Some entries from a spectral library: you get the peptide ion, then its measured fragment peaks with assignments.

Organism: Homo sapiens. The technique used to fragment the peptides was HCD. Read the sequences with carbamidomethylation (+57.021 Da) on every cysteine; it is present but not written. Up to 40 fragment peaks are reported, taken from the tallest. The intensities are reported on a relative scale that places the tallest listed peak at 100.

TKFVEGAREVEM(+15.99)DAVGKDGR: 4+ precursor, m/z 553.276
102.055 = 4 [Imm-E]
120.081 = 20 [Imm-F]
129.102 = 100
159.113 = 4
212.139 = 7 [b2-H2O]
219.149 = 21 [int FV-CO]
230.149 = 17 [b2]
232.140 = 15 [y2]
247.144 = 9 [int FV]
266.645 = 10 [y5++]
293.114 = 6
316.179 = 8 [y6++]
347.167 = 8 [y3]
351.699 = 7 [y7++]
377.219 = 8 [b3]
528.015 = 5 [y19++++]
528.264 = 6 [y19++++ 13C]
530.716 = 4
532.283 = 48 [y5]
537.281 = 4 [parent-CH4SO++++]
576.837 = 5
578.939 = 4 [y16+++]
590.630 = 5
611.965 = 14 [y17+++]
623.822 = 5 [b11++]
631.351 = 21 [y6]
639.652 = 23
640.333 = 6
640.784 = 3
660.986 = 31 [y18+++]
702.388 = 5 [y7]
704.337 = 3
754.857 = 11 [b13++]
771.380 = 5
803.386 = 9 [y15++]
835.907 = 12 [y16-CH4SO++]
867.909 = 25 [y16++]
885.954 = 4
917.431 = 6 [y17++]
1033.415 = 4
Match confidence: 99%

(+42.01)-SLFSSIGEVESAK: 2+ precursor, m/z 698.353
101.071 = 6
102.055 = 7 [a1]
120.081 = 100 [Imm-F]
129.102 = 15 [y1-H2O]
130.065 = 5
136.076 = 18
143.118 = 23 [int IG-CO]
147.113 = 8 [y1]
155.082 = 5
159.091 = 8
171.113 = 6 [int IG]
173.128 = 7
182.081 = 16
185.092 = 5
225.123 = 49 [b2-H2O]
229.118 = 7 [int EV]
233.165 = 8
235.110 = 5
239.095 = 15
243.134 = 42 [b2]
263.140 = 6
274.119 = 6
302.112 = 8
305.182 = 19 [y3]
362.208 = 8 [a3]
390.202 = 38 [b3]
434.224 = 15 [y4]
459.225 = 14 [b4-H2O]
527.746 = 7
528.247 = 15
533.291 = 6 [y5]
535.286 = 5
662.339 = 5 [y6]
719.358 = 56 [y7]
795.394 = 5
832.438 = 19 [y8]
919.465 = 32 [y9]
1006.503 = 46 [y10]
1054.479 = 7
1153.565 = 7 [y11]
Match confidence: 99%

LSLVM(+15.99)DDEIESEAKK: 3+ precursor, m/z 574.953
129.102 = 25 [y1-H2O]
130.086 = 7 [y1-NH3]
136.075 = 11
147.112 = 18 [y1]
165.068 = 16
173.127 = 19 [a2]
183.112 = 12 [b2-H2O]
185.165 = 7
200.139 = 43
201.122 = 26 [b2]
201.140 = 8
228.133 = 13
464.955 = 23
530.323 = 13
553.618 = 14 [parent-CH4SO+++]
553.955 = 17 [parent-CH4SO+++ 13C]
562.318 = 14 [y5]
586.320 = 12
623.789 = 13 [y11-CH4SO++]
632.824 = 13
650.843 = 16
651.331 = 11
655.790 = 26 [y11++]
689.366 = 33
691.362 = 22 [y6]
705.325 = 26 [y12++]
724.379 = 33
738.376 = 11
746.378 = 15
746.880 = 74
747.381 = 100
761.861 = 16 [y13++]
779.890 = 12
780.390 = 13
805.373 = 23 [y14++]
805.886 = 22
808.415 = 17
808.922 = 27
887.490 = 13
1164.543 = 11
Match confidence: 99%

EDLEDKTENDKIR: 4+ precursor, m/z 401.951
129.103 = 22
175.119 = 11 [y1]
181.061 = 19
199.072 = 11
201.124 = 23
208.653 = 4 [y3++]
215.140 = 7 [int LE-CO]
226.119 = 8
227.067 = 12 [b2-H2O]
243.135 = 4 [int LE]
244.130 = 6 [int DK]
288.204 = 21 [y2]
294.146 = 8
323.188 = 4 [y5++]
329.514 = 6
335.190 = 6 [y8+++]
367.529 = 4
367.859 = 6
373.533 = 25 [y9+++]
378.705 = 5 [y6-H2O++]
387.710 = 4 [y6++]
404.540 = 10
404.871 = 14
410.543 = 100
416.299 = 13 [y3]
416.547 = 13 [y10+++]
429.228 = 5 [y7-H2O++]
438.236 = 26 [y7++]
442.234 = 6
454.242 = 21 [y11+++]
486.913 = 5
492.585 = 9 [y12+++]
502.281 = 12 [y8++]
531.326 = 10 [y4]
559.796 = 20 [y9++]
615.312 = 19 [y10-H2O++]
624.316 = 21 [y10++]
645.369 = 13 [y5]
774.412 = 6 [y6]
875.459 = 11 [y7]
Match confidence: 99%

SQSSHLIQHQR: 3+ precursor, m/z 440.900
110.071 = 26 [Imm-H]
111.044 = 5
129.055 = 7
129.102 = 7
164.034 = 6
175.119 = 17 [y1]
181.059 = 21
199.071 = 6 [b2-NH3]
216.098 = 35 [b2]
225.097 = 4 [int SH]
251.150 = 5 [int HL]
294.120 = 5 [int SSH-H2O]
303.175 = 20 [y2]
312.127 = 23 [int SSH]
369.534 = 5
405.883 = 7
406.208 = 23
406.875 = 5
417.210 = 6
419.541 = 6
423.161 = 6
423.212 = 48 [y3-NH3]
425.213 = 17 [int SSHL]
457.748 = 5 [y7-NH3++]
466.262 = 52 [y7++]
474.174 = 5
485.248 = 6
509.777 = 22 [y8++]
513.765 = 14
528.278 = 5
538.300 = 4
544.785 = 5 [y9-NH3++]
550.278 = 5 [y4-H2O]
553.294 = 100 [y9++]
568.292 = 48 [y4]
608.812 = 31 [y10-NH3++]
623.283 = 6 [b6-NH3]
681.376 = 71 [y5]
707.367 = 7
794.463 = 43 [y6]
Match confidence: 90%

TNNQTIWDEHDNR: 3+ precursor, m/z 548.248
110.073 = 7 [Imm-H]
113.036 = 7
129.067 = 24
132.078 = 10
159.094 = 28 [Imm-W]
171.078 = 12
175.121 = 7 [y1]
181.063 = 11
187.146 = 27
198.090 = 12 [b2-H2O]
199.074 = 16 [b2-NH3]
216.100 = 44 [b2]
226.085 = 13
243.112 = 26 [int NQ]
271.130 = 7 [y4++]
272.138 = 9 [y2-NH3]
289.165 = 84 [y2]
309.123 = 9
313.117 = 15 [b3-NH3]
326.149 = 18 [int NQT-H2O]
326.647 = 9 [y5-H2O++]
330.145 = 8 [b3]
335.652 = 7 [y5++]
344.160 = 8 [int NQT]
404.194 = 24 [y3]
424.151 = 9
439.236 = 7
477.695 = 12 [y7-NH3++]
486.207 = 28 [y7++]
541.254 = 41 [y4]
542.750 = 10 [y8++]
593.274 = 10 [y9++]
648.794 = 10 [y10-NH3++]
652.290 = 7 [y5-H2O]
670.298 = 45 [y5]
683.248 = 8
785.326 = 68 [y6]
971.408 = 100 [y7]
1084.493 = 23 [y8]
1185.543 = 18 [y9]
Match confidence: 99%